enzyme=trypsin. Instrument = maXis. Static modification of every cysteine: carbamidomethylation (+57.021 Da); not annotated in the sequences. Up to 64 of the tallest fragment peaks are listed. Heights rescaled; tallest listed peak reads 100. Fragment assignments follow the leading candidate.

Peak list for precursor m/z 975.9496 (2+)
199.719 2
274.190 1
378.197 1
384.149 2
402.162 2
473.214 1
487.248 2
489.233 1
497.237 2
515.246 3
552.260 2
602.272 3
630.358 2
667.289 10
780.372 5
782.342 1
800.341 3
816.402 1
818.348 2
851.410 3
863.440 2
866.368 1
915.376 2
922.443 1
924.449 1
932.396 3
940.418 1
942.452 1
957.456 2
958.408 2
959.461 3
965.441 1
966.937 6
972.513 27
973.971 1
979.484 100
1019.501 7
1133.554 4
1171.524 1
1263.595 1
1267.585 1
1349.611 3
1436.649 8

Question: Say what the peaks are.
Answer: 667.289 (y7), 1436.649 (y15), 1019.501 (y11), 966.937 (precursor-H2O++), 780.372 (y8), 1133.554 (y12), 515.246 (b5), 602.272 (b6), 932.396 (b9), 1349.611 (y14), 851.410 (y9), 800.341 (b8-H2O), 915.376 (b9-NH3), 818.348 (b8), 497.237 (b5-H2O), 487.248 (a5), 552.260 (y6), 384.149 (b4-H2O), 402.162 (b4), 1171.524 (b12), 922.443 (y10), 378.197 (y4), 940.418 (y19++), 1267.585 (b13-NH3)

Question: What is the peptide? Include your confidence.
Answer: AENSLSSENPAALN(+0.98)SSGSSK (99%)